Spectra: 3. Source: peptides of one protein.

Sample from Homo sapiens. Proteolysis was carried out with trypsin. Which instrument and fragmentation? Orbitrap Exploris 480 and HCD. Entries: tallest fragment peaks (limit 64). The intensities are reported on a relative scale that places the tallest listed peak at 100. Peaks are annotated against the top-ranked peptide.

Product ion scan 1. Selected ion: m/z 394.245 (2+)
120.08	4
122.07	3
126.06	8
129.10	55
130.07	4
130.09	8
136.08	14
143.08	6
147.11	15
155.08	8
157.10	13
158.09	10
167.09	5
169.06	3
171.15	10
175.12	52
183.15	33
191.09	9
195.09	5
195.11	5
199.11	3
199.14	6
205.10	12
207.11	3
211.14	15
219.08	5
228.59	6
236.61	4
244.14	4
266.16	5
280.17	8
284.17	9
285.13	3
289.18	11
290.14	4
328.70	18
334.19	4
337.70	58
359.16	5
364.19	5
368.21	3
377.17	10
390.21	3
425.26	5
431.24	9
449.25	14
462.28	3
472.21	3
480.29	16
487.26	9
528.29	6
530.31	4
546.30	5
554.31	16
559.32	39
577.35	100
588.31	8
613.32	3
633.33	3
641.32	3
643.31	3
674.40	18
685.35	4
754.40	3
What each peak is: 129.10: y1-H2O; 130.09: y1-NH3; 147.11: y1; 183.15: a2; 211.14: b2; 266.16: y2-H2O; 284.17: y2; 289.18: y5 2+; 334.19: int(PVH); 337.70: y6 2+; 431.24: int(PPVH); 480.29: y4; 528.29: int(PPPVH); 577.35: y5; 674.40: y6
Sequence: IPPPVHK
Match probability: 98%

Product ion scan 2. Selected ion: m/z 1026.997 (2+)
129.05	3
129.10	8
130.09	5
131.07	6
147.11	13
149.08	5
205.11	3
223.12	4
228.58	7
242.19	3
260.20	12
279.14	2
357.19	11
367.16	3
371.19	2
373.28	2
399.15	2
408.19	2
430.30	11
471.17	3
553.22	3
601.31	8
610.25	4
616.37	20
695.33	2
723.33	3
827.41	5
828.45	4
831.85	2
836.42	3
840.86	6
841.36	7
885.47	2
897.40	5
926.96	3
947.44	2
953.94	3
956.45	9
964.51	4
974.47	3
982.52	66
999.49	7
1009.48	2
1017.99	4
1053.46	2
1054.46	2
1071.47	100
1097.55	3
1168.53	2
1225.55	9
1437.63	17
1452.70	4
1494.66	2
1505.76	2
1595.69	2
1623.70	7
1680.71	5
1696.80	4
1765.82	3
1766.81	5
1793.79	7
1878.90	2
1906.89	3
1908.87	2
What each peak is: 129.10: y1-H2O; 130.09: y1-NH3; 147.11: y1; 242.19: y2-H2O; 260.20: y2; 357.19: b3; 367.16: int(DPGP); 373.28: y3; 399.15: int(EDPG); 430.30: y4; 471.17: int(PEED); 553.22: int(PGPDGE); 601.31: b5; 616.37: y6; 827.41: b7; 828.45: y8; 831.85: b16-H2O 2+; 840.86: b16 2+; 841.36: b16 2+ iso1; 885.47: y9; 897.40: b17 2+; 926.96: y17 2+; 953.94: b18 2+; 956.45: b8; 964.51: y10-H2O; 982.52: y10; 1017.99: precursor-H2O 2+; 1053.46: b9-H2O; 1054.46: b9-H2O iso1; 1071.47: b9; 1097.55: y11; 1168.53: b10; 1225.55: b11; 1437.63: b13; 1452.70: y14; 1494.66: b14; 1595.69: a15; 1623.70: b15; 1680.71: b16; 1696.80: y16; 1793.79: b17; 1906.89: b18
Sequence: AERPFPEEDPGPDGEGLLK
Match probability: 99%

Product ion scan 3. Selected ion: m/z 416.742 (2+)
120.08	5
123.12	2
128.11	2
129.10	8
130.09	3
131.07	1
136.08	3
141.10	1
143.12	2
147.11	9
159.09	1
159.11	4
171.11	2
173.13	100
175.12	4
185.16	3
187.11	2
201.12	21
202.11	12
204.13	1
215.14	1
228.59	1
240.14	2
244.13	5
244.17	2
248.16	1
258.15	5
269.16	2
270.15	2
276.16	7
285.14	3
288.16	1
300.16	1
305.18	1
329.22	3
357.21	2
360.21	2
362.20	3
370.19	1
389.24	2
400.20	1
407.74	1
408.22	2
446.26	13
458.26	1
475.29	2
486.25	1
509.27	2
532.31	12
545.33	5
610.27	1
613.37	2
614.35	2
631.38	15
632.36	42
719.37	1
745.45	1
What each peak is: 129.10: y1-H2O; 130.09: y1-NH3; 143.12: int(GL-CO); 147.11: y1; 159.11: int(SV-CO); 171.11: int(GL); 173.13: a2; 187.11: int(SV); 201.12: b2; 244.13: int(SVG); 258.15: y2-H2O; 270.15: b3-H2O; 276.16: y2; 288.16: b3; 300.16: int(GLE); 357.21: int(LSVG); 389.24: y3; 407.74: precursor-H2O 2+; 446.26: y4; 545.33: y5; 614.35: y6-H2O; 632.36: y6; 745.45: y7
Sequence: SLSVGLEK
Match probability: 99%

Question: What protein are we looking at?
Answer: Centrobin (CNTROB, Q8N137).

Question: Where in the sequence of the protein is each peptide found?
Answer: SLSVGLEK (78-85), AERPFPEEDPGPDGEGLLK (680-698), IPPPVHK (753-759).

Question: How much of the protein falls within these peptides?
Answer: Coverage 4% (34/903 residues).